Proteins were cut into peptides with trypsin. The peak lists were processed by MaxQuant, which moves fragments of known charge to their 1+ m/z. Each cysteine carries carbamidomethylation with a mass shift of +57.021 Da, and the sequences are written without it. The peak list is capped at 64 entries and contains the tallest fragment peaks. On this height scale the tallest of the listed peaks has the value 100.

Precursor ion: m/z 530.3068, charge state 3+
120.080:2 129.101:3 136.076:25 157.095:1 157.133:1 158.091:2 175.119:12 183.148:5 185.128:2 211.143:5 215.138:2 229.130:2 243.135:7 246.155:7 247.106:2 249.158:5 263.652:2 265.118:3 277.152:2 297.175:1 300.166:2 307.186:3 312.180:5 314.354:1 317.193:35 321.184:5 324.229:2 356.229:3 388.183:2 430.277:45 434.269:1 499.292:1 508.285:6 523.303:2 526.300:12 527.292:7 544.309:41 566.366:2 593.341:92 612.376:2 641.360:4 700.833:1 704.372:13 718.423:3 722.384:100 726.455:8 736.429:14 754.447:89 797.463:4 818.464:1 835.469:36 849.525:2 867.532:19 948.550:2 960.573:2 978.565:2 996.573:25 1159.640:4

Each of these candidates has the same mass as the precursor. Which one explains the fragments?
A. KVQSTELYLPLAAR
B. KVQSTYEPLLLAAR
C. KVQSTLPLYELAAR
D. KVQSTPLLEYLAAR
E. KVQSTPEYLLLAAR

Result: D, KVQSTPLLEYLAAR. b and y ions that find a matching peak: 8 for A, 8 for B, 13 for C, 19 for D and 11 for E.

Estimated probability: 0.99
Matched peaks: 136.08 = imm Y | 157.13 = int. LA-28 | 158.09 = y1-17 | 175.12 = y1 | 185.13 = int. LA | 211.14 = b2-17 | 215.14 = int. LE-28 | 229.13 = y2-17 | 243.14 = int. LE | 246.16 = y2 | 249.16 = int. YL-28 | 263.65 = b5-18^2+ | 277.15 = int. YL | 297.18 = y5^2+ | 300.17 = y3-17 | 312.18 = b6-18^2+ | 317.19 = y3 | 321.18 = b6^2+ | 324.23 = int. PLL | 356.23 = b3 | 430.28 = y4 | 434.27 = b8^2+ | 523.30 = y9^2+ | 526.30 = b5-18 | 544.31 = b5 | 593.34 = y5 | 641.36 = b6 | 704.37 = y6-18 | 722.38 = y6 | 726.46 = a7 | 736.43 = b7-18 | 754.45 = b7 | 835.47 = y7 | 849.53 = b8-18 | 867.53 = b8 | 948.55 = y8 | 978.57 = b9-18 | 996.57 = b9 | 1159.64 = b10